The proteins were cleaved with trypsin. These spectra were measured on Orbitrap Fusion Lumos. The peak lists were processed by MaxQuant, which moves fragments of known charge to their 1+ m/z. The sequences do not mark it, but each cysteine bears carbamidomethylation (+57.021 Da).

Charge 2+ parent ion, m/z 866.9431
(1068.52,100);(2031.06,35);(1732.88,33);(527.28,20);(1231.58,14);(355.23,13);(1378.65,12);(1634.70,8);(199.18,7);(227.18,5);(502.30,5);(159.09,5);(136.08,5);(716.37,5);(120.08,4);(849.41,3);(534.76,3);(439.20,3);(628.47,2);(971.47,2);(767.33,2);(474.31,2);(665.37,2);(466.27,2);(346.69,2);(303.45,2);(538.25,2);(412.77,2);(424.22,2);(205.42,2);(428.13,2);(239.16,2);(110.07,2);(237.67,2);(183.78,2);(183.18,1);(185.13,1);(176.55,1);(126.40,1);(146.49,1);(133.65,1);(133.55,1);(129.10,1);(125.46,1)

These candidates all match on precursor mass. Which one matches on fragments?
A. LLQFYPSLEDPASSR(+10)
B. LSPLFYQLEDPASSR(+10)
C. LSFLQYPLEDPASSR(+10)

A fits best.

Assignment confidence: 99%
Fragment annotation:
ion	m/z
y1	185.13
y5	527.28
y9	971.47
y10	1068.52
y10²⁺	534.76
y11	1231.58
y12	1378.65
b2	227.18
b3	355.23
b4	502.30
b5	665.37
a2	199.18
a4	474.31
precursor	1732.88
internal-QFY	439.20
immonium F	120.08
immonium Y	136.08